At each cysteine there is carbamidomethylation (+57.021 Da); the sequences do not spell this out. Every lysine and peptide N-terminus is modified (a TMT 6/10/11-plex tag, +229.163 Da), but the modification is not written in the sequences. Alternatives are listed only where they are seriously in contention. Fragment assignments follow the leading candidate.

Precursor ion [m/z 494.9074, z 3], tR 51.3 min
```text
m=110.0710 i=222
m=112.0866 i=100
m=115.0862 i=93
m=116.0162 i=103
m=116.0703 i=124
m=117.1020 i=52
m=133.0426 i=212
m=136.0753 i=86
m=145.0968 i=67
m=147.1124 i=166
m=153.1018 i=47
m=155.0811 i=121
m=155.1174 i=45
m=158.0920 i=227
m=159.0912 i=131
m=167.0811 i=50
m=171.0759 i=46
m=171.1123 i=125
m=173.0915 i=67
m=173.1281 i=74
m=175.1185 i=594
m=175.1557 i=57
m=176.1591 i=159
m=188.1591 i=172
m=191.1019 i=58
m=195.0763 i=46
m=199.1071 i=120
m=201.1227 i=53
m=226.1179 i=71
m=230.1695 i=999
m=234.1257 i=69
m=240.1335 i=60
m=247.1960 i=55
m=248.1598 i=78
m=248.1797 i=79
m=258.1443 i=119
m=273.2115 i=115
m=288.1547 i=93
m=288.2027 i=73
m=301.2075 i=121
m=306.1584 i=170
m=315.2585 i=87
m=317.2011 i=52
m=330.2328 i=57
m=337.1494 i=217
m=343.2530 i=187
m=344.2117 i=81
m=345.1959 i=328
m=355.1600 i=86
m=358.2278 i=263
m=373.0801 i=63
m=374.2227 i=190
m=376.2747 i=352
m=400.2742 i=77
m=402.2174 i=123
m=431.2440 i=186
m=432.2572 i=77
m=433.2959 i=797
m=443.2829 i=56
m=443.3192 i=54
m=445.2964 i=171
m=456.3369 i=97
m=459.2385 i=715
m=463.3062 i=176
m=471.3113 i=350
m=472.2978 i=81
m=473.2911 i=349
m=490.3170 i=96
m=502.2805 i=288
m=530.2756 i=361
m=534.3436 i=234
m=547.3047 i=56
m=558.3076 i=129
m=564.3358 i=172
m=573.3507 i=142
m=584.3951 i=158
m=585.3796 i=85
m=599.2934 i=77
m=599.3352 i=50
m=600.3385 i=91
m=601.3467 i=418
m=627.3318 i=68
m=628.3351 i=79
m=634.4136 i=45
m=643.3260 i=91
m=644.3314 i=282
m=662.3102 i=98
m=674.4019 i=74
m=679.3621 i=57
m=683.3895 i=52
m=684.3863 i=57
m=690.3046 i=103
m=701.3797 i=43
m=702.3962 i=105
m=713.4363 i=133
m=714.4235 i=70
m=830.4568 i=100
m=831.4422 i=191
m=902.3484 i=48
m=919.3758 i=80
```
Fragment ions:
376.2747,y1 +K
433.2959,y2 +G
564.3358,y3 +M
679.3621,y4 +D
345.1959,b1 +D
459.2385,b2 +N
530.2756,b3 +A
690.3046,b4 +C
919.3758,b6 +ND
547.3047,y3-NH3
902.3484,b6-NH3
317.2011,a1
431.2440,a2
502.2805,a3
662.3102,a4
133.0426,imm(C(cam))
230.1695,cleaved tag
Interpretation: DNACNDMGK
Certainty: 0.99
Mods: only the fixed ones; Elemental formula: C53[13C]8H101N15[15N]2O21S2; Mass error: -0.3 ppm; Share of listed intensity explained: 33%; Backbone bonds with an ion: 8 of 8; Taxon: Homo sapiens; Order taken from the database: none

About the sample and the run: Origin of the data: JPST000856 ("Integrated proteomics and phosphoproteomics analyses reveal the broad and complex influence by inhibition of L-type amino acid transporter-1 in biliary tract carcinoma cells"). In terms of species, the sample is from Homo sapiens. The protein sample was treated with trypsin for digestion. Instrument: Q Exactive.